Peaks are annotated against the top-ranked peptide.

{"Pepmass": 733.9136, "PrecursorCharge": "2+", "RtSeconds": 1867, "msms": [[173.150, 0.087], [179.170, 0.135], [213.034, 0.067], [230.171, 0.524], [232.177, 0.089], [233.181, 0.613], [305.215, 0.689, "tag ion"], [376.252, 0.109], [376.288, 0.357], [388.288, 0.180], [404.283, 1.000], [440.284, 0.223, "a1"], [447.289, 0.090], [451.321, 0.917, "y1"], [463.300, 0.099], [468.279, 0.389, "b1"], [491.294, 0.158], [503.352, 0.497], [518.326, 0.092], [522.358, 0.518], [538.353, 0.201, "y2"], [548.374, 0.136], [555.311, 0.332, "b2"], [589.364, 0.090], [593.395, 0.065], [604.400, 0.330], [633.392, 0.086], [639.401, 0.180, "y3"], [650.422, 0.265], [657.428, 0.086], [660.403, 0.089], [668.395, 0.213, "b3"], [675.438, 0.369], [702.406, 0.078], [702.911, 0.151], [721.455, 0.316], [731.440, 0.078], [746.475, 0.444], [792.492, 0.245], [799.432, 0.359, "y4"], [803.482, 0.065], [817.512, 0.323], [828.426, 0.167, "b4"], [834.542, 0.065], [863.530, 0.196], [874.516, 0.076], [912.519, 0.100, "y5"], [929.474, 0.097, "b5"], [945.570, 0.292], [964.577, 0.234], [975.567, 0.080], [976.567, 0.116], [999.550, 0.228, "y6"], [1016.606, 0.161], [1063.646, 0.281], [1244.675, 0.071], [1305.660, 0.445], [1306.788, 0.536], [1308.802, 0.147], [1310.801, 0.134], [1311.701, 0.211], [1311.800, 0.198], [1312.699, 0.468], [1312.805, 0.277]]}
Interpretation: (+304.21)-YSIC(+57.02)TSK(+304.21)
Estimated probability: 99%
Chemical formula: C52[13C]14H109N11[15N]4O19S
Error: +2.1 ppm
Cleavages seen: 6 of 6
From protein: DNA-directed RNA polymerase III subunit RPC1 (POLR3A, O14802)
Residues the ladder does not order: none
Likely interfering peptide: (+304.21)-VVTAAAQAK(+304.21) [z=2] - 503.35 (b2); 522.36 (y2); 604.40 (b3); 675.44 (b4); 721.46 (y4); 746.48 (b5); 792.49 (y5); 817.51 (b6); 863.53 (y6); 945.57 (b7); 964.58 (y7); 1016.61 (b8); 1063.65 (y8)

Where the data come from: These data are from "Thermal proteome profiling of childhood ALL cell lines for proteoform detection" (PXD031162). Species of origin: Homo sapiens. Sample conditions: material: cells; health: childhood B cell precursor acute lymphoblastic leukemia; extract: soluble protein after heat treatment; fraction: 56. Digest: trypsin. The fragmentation method was HCD, and the measurements were made on Q Exactive HF.